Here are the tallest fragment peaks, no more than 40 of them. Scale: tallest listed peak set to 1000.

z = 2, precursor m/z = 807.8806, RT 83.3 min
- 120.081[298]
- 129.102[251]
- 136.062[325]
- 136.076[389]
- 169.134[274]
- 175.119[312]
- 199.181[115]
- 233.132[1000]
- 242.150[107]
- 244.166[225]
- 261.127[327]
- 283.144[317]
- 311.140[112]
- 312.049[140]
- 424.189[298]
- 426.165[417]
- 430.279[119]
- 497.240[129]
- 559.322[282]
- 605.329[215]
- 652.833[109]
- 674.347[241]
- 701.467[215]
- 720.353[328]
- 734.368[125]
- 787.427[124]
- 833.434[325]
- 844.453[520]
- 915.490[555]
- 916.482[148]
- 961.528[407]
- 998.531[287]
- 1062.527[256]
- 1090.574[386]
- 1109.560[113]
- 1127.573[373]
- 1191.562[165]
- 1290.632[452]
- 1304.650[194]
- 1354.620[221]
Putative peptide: M(ox)IYEM(ox)AGIDEALAR
Certainty: very strong, 99%
Modifications: oxidation on M1 and oxidation on M5; Precursor mass error: +2.3 ppm; Explained intensity: 55%; Cleavages seen: 11 of 13; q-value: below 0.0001; Protein: Large ribosomal subunit protein uL16 (rplP, A0AAI8MLR2); Species: Helicobacter cinaedi; Observed mass: 1613.747 Da; Order not fixed by the main ion series: A11-A13
Fragment annotation:
136.076,immonium Y
175.119,y(1)
233.132,a(2)
242.150,int AGI
261.127,b(2)
424.189,b(3)
430.279,y(4)
559.322,y(5)
674.347,y(6)
734.368,y(13)(2+)
787.427,y(7)
844.453,y(8)
915.490,y(9)
998.531,y(10)-64
1062.527,y(10)
1127.573,y(11)-64
1191.562,y(11)
1290.632,y(12)-64
1354.620,y(12)

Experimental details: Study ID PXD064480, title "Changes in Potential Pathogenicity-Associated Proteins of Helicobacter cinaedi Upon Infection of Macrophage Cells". The sample was prepared from Helicobacter cinaedi CCUG 18818 = ATCC BAA-847. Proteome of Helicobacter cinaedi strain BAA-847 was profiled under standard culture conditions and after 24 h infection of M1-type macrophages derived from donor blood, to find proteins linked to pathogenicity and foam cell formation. Proteolysis: trypsin. Instrument of acquisition: Q Exactive HF.